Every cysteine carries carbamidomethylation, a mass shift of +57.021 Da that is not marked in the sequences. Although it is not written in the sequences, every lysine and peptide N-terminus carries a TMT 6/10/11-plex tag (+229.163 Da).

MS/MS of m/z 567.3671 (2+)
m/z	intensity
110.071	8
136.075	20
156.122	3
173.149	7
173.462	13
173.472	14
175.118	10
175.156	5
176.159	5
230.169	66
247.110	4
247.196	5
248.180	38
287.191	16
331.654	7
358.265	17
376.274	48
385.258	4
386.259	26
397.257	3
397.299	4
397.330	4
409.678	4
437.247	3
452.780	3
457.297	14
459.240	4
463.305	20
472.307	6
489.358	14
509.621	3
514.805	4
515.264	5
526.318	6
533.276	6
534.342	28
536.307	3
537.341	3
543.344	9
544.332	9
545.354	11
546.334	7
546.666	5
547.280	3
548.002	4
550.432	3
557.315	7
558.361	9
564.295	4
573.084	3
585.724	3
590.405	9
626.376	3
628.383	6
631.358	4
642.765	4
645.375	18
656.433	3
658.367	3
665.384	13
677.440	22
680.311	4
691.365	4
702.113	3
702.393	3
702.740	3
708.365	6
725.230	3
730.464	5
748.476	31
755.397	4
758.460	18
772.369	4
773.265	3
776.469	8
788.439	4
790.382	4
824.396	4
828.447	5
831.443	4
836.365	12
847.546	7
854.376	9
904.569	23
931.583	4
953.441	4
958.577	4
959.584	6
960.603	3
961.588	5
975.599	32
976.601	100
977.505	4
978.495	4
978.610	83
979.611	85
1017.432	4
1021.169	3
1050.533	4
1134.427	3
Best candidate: GVASTIK
Confidence in the match: 0.99
Mods: only the fixed ones | Elemental formula: C45[13C]8H94N10[15N]2O14 | Monoisotopic mass: 1132.7222 Da | Mass error: -2.2 ppm | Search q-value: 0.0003 | From protein: Protein HGH1 homolog (CTHT_0033160, G0S5J3) | Position in protein: 211-217 | Protein's organism: Chaetomium thermophilum
Annotated peaks:
ion	m/z
y1	376.274
y2	489.358
y3	590.405
y4	677.440
y5	748.476
y6	847.546
b1	287.191
b2	386.259
b3	457.297
b4	544.332
b5	645.375
b6	758.460
y5-H2O	730.464
b4-H2O	526.318
a2	358.265
p-H2O++	558.361
tag ion	230.169

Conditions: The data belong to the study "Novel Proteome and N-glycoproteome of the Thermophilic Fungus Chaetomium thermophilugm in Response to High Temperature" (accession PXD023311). Organism(s): Thermochaetoides thermophila. Digest: trypsin. Acquired on Q Exactive Plus with HCD.